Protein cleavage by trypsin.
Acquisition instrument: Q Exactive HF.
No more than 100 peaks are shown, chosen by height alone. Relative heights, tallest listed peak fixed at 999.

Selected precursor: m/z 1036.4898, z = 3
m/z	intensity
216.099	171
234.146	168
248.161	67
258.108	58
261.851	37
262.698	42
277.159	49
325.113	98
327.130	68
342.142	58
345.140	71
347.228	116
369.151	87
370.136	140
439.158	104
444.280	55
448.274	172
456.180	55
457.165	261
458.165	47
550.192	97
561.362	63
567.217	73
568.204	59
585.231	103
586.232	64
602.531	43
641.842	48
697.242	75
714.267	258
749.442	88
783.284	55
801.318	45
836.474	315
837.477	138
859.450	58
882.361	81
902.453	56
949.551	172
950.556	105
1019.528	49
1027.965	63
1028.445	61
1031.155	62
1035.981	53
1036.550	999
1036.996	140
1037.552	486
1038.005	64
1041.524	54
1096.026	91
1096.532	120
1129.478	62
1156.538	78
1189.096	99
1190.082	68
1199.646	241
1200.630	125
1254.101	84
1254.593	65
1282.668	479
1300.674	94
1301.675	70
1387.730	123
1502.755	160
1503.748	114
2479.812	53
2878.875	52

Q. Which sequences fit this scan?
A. QSGNSQESVTEQDSKDSTYSLSSTLTLSK [0.99]

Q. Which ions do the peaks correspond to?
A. 234.146 y2, 347.228 y3, 448.274 y4, 561.362 y5, 749.442 y7, 836.474 y8, 949.551 y9, 1199.646 y11, 1300.674 y12, 1387.730 y13, 1502.755 y14, 859.450 y16(2+), 1096.026 y20(2+), 1189.096 y22(2+), 216.099 b2, 1282.668 y12-18, 641.842 y12-18(2+), 369.151 b4-18, 370.136 b4-17, 456.180 b5-18, 457.165 b5-17, 585.231 b6-17, 714.267 b7-17, 1129.478 b11-18, 258.108 int(QE), 327.130 int(SQE-18), 345.140 int(SQE), 458.165 b5-17 M+1, 586.232 b6-17 M+1, 837.477 y8 M+1, 950.556 y9 M+1, 1096.532 y20(2+) M+1, 1301.675 y12 M+1, 1503.748 y14 M+1

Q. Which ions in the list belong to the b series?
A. b2.